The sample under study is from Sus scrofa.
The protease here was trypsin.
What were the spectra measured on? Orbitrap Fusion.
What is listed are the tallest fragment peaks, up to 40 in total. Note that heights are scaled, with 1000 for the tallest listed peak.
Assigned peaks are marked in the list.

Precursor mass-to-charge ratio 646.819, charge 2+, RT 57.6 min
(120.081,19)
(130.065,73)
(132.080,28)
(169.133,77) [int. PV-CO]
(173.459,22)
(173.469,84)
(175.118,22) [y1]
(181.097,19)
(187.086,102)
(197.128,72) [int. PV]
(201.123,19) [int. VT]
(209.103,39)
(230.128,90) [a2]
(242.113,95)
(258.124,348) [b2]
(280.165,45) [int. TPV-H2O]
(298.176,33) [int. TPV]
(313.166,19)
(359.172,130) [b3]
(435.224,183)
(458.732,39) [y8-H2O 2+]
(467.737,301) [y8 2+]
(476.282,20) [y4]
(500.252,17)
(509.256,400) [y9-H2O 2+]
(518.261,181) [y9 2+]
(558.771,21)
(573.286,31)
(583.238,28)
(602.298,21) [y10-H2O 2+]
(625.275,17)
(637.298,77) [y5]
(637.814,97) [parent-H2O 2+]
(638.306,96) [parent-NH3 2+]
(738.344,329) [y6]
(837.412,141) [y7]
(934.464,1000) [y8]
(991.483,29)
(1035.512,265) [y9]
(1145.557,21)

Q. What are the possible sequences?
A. AWTPVTC[Carboxymethyl]TVTR (prob. 99%)

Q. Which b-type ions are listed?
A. b2 and b3.

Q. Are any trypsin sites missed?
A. Zero missed sites.

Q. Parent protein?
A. Titin (A0A480SN35), residues 11437 to 11447 (other genes whose proteins hold it: 19).

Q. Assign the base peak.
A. m/z 934.464 corresponds to y8, i.e. the last 8 residues (PVTCTVTR), charge 1+.